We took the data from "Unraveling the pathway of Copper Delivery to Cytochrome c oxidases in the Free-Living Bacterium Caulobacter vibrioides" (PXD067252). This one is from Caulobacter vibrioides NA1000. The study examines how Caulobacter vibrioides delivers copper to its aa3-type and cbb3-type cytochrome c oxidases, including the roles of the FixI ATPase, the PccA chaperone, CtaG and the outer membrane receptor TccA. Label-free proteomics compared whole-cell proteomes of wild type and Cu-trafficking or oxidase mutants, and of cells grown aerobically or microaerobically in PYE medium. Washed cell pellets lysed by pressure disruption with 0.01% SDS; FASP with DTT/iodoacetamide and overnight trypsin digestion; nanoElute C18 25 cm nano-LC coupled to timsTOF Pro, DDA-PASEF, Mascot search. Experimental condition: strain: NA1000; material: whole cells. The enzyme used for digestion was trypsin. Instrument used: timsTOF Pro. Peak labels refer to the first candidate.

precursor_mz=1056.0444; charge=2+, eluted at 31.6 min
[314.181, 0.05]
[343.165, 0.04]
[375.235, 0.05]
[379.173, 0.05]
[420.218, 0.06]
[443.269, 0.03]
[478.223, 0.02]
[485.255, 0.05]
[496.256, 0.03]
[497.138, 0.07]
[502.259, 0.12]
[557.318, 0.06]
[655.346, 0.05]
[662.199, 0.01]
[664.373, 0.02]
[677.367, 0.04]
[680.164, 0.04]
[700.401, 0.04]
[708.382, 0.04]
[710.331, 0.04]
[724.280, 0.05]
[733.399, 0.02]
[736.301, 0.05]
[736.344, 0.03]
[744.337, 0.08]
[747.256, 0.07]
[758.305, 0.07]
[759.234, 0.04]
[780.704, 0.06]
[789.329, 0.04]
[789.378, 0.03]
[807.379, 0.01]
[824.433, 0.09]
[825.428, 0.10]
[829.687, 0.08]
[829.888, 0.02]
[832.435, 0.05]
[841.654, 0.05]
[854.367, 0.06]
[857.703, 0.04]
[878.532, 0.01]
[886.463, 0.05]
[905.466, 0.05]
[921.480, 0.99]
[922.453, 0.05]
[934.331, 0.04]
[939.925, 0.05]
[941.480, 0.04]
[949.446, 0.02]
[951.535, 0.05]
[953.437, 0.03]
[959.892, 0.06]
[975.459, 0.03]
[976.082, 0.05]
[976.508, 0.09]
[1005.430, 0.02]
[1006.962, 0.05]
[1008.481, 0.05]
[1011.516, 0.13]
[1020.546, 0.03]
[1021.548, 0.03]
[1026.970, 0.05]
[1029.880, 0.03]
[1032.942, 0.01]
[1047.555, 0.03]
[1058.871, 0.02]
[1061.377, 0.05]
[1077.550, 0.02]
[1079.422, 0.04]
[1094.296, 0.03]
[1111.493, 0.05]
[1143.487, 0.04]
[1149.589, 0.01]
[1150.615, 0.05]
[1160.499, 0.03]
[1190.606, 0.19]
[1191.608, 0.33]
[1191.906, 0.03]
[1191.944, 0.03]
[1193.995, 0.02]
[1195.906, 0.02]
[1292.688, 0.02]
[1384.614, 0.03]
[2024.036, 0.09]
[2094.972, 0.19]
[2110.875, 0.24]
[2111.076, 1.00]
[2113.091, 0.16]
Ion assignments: 502.259 is y7, 736.344 is b6, 789.378 is b7-H2O, 807.379 is b7, 824.433 is y10, 825.428 is b16-NH3++, 921.480 is y11, 1011.516 is b21++, 1020.546 is y12, 1021.548 is y12 iso1, 1190.606 is b11, 2111.076 is p
Candidate: LKEYSDAGVQVPPPQGGVGAAA 90%
Modified residues: none
Matched intensity: 41%
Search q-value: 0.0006
From protein: Transcriptional regulatory protein FlbD (flbD, P17899)
Protein positions: 434-455
Species: Caulobacter vibrioides
Neutral mass: 2110.074 Da
Order not fixed by the main ion series: L1-D6, G8-Q10, P13-Q15, G16-A21